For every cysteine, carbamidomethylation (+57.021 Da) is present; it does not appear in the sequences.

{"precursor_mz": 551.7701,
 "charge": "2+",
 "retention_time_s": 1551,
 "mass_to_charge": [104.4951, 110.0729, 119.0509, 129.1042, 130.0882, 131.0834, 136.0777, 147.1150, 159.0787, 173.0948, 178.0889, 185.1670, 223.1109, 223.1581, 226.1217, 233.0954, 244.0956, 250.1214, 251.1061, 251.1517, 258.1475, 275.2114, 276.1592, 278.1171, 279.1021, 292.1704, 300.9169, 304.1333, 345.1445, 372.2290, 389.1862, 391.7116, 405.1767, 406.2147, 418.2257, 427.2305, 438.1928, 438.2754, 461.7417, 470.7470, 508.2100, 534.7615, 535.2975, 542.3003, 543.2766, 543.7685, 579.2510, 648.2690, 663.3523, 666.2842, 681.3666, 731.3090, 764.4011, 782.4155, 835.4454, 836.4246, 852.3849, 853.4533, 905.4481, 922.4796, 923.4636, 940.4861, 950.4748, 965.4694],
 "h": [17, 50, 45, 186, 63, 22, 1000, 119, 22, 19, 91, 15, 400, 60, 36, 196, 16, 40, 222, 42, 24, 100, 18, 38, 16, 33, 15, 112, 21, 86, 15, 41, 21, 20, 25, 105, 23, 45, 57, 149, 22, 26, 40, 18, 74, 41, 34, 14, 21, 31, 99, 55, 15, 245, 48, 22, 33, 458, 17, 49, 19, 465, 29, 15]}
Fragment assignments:
147.1150  y1
372.2290  y3
852.3849  y7
965.4694  y8
251.1517  b2
731.3090  b6
129.1042  y1-H2O
130.0882  y1-NH3
258.1475  y2-NH3
223.1581  a2
110.0729  H immonium
136.0777  Y immonium
Suggested sequence: HIDYSDPQK (prob. 35%)
Neutral mass: 1101.526 Da

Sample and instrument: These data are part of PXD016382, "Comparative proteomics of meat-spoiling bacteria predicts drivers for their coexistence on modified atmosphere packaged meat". Sample conditions: material: bacterial cells; medium: meat simulation medium; time: exponential growth phase. Digestion was done with trypsin. Setup: Q Exactive HF-X, HCD.